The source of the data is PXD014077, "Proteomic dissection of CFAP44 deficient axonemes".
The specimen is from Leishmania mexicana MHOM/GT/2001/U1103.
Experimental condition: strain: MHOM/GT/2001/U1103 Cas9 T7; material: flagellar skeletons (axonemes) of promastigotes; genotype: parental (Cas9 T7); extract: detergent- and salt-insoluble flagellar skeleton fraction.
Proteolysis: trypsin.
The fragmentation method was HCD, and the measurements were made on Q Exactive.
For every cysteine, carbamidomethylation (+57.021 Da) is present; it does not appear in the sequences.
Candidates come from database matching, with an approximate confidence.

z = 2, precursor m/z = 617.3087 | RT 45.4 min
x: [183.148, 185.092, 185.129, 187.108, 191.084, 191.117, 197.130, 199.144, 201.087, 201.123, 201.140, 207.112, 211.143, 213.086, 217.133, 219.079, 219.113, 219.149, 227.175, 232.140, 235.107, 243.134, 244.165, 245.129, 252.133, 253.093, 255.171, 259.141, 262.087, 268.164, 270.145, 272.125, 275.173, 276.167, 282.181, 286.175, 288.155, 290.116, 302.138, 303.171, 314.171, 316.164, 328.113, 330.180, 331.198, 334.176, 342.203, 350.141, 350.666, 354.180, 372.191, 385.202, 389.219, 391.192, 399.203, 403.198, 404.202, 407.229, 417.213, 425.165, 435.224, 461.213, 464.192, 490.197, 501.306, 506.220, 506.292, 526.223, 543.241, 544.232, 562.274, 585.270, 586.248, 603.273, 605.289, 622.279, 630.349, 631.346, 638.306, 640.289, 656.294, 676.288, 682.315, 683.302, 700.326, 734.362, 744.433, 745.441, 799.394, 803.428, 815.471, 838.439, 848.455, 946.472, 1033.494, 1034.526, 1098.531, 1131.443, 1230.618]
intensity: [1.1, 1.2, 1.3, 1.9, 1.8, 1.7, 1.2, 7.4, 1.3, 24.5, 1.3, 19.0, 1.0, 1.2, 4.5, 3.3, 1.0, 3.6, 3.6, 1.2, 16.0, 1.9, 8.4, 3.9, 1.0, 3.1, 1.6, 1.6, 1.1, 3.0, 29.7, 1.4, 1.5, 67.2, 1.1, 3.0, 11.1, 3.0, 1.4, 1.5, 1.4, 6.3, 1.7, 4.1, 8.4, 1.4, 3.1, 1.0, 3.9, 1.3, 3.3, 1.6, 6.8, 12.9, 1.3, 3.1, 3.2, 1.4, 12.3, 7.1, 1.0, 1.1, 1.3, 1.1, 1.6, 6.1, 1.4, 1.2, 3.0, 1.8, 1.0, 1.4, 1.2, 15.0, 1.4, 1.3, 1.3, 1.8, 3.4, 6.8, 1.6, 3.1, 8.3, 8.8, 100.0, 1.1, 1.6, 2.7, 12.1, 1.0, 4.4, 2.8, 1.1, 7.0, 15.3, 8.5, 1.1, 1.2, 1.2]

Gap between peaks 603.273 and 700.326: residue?
Taking the difference yields 97.053, in agreement with proline (P), residue mass 97.053.

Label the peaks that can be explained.
| m/z | ion |
|---|---|
| 276.167 | y2+ +TR |
| 391.192 | y3+ +D |
| 506.220 | y4+ +D |
| 603.273 | y5+ +P |
| 302.138 | y5++ |
| 700.326 | y6+ +P |
| 350.666 | y6++ |
| 799.394 | y7+ +V |
| 1033.494 | y9+ +SF |
| 201.123 | b2+ +SL |
| 288.155 | b3+ +S |
| 435.224 | b4+ +F |
| 631.346 | b6+ +VP |
| 259.141 | y2-NH3+ |
| 586.248 | y5-NH3+ |
| 682.315 | y6-H2O+ |
| 683.302 | y6-NH3+ |
| 270.145 | b3-H2O+ |
| 417.213 | b4-H2O+ |
| 407.229 | a4+ |
| 185.092 | int(PD-CO) |
| 197.130 | int(VP) |
| 207.112 | int(SF-CO) |
| 213.086 | int(PD) |
| 235.107 | int(SF) |
| 316.164 | int(SFV-H2O) |
| 328.113 | int(PDD) |
| 334.176 | int(SFV) |
| 425.165 | int(PPDD) |

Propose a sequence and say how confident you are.
SLSFVPPDDTR
Confidence in the match: 0.99
Likely co-fragmented peptide: VVSMAIEAVSPK (2+, m/z 615.84): b2+ 199.144, y2+ 244.165, b3+ 286.175, y3+ 331.198, y5+ 501.306, y6+ 630.349